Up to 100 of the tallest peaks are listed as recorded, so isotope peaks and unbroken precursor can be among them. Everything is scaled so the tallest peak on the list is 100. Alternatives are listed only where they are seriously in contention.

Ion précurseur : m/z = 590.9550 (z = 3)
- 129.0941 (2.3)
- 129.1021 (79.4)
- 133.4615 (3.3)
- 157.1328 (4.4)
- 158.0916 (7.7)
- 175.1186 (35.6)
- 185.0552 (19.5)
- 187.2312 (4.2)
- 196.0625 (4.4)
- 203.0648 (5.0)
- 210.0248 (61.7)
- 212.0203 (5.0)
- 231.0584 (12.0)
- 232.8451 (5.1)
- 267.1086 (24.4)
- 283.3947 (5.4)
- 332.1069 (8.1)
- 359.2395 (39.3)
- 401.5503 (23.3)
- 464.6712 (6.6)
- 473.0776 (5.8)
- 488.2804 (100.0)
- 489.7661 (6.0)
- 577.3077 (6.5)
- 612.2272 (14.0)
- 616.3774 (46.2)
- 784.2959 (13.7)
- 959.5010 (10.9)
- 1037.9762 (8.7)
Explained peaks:
175.1186 y1 +R
359.2395 y3 +AI
488.2804 y4 +E
616.3774 y5 +K
959.5010 y8 +EDV
231.0584 b2 +DD
332.1069 b3 +T
158.0916 y1-NH3
203.0648 a2
267.1086 internal-HE
Match: DDTLHETEDVKEAIR (confident)
Molecular formula: C73H119N21O30; Error: -0.0 ppm; Explained intensity: 51%; Backbone bonds with an ion: 7 of 14; Taxon: Mus musculus; Precursor neutral mass: 1769.843 Da; Order not shown by the fragments: L4-T7, E8-V10, A13-I14

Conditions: Material from Mus musculus was analysed. Experimental condition: material: heart mitochondria; extract: digitonin, BN-PAGE gel slices. Protein cleavage by trypsin. Measurements were performed with Q Exactive as the instrument. The software merged each recognised isotope cluster into one peak at charge 1.